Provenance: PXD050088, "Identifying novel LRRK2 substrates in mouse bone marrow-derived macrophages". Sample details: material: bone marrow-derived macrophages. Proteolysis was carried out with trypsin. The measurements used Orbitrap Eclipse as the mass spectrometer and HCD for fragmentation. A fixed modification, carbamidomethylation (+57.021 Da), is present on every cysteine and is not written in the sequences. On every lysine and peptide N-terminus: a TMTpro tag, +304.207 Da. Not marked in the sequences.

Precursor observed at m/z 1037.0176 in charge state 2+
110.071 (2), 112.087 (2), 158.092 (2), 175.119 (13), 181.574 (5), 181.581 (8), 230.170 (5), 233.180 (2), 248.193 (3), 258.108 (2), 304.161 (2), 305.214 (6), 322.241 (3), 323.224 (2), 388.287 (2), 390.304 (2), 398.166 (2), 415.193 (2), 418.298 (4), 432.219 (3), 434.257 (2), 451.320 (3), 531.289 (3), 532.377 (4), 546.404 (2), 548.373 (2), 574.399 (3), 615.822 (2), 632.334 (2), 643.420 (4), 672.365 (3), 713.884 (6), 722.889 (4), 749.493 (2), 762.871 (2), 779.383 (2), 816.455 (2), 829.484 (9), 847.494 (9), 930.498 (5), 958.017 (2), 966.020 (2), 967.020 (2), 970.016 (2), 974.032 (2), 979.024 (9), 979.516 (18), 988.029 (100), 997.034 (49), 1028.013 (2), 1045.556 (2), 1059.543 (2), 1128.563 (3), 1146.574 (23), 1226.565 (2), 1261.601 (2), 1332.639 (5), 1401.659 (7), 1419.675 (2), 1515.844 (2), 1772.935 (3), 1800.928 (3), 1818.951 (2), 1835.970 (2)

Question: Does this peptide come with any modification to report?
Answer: Yes, list phosphorylation on S3.

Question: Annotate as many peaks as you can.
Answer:
  988.03 precursor-H3PO4^2
  1146.57 y10
  175.12 y1
  829.48 b5-H3PO4
  1401.66 y13-H3PO4
  305.21 cleaved tag
  930.50 y8
  1332.64 y12
  643.42 b3-H3PO4
  722.89 b11-H3PO4^2
  418.30 b1
  1128.56 y10-H2O
  574.40 b2
  1800.93 b14-H3PO4
  672.37 b10-H3PO4^2
  432.22 y3
  531.29 y4
  390.30 a1
  632.33 y5
  1261.60 y11
  158.09 y1-NH3
  816.46 y7
  1045.56 b7-H3PO4
  258.11 internal QE
  415.19 y3-NH3
  546.40 a2
  762.87 b11-H2O^2
  112.09 R-NH3 immonium
  1028.01 precursor-H2O^2
  304.16 y2
  615.82 b9-H3PO4^2
  779.38 y14-H3PO4^2
  1059.54 y9

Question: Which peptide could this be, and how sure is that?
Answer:
- LRS[+79.9663]ADSENALTVQER	99%

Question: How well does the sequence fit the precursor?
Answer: The theoretical m/z is 1037.0185, which gives an error of -0.8 ppm.